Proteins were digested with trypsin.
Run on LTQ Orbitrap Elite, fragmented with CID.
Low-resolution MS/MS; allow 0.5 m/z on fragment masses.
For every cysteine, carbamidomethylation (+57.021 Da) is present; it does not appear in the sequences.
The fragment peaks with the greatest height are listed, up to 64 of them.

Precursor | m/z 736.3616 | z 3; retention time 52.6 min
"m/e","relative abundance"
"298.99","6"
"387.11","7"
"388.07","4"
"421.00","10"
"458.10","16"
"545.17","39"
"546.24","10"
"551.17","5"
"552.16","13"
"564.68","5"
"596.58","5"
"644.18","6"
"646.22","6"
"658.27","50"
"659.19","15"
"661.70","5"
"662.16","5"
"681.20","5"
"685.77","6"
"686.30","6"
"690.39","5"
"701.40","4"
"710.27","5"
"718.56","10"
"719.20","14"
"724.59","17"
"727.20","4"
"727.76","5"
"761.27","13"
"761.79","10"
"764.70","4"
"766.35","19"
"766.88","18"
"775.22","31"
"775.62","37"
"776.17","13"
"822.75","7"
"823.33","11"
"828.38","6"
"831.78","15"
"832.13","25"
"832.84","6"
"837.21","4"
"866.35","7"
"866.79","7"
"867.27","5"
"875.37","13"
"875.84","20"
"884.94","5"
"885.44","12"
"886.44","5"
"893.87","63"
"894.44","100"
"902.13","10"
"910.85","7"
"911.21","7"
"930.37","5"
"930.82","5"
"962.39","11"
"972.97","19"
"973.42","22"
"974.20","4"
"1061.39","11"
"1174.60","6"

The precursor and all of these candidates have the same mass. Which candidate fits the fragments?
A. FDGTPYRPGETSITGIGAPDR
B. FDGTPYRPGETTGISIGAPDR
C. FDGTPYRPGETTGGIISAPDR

Option C, FDGTPYRPGETTGGIISAPDR. Count the b and y ions that match: 11 for A, 14 for B and 19 for C.

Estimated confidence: 0.99
Matched peaks:
y3	387.11
b4	421.00
y4	458.10
y5	545.17
y5 13C	546.24
b10-NH3^2+ or b10-H2O^2+	552.16
y6	658.27
y6 13C	659.19
b12^2+	661.70
b6	681.20
y14^2+	685.77
b13^2+	690.39
b14^2+	719.20
b15-H2O^2+	766.35
b15^2+	775.62
b16-NH3^2+ or b16-H2O^2+	823.33
y8	828.38
b16^2+	832.13
b7	837.21
b17^2+	875.84
y9	885.44
y9 13C	886.44
y17^2+	894.44
b18-H2O^2+	902.13
b18^2+	910.85
y19^2+	972.97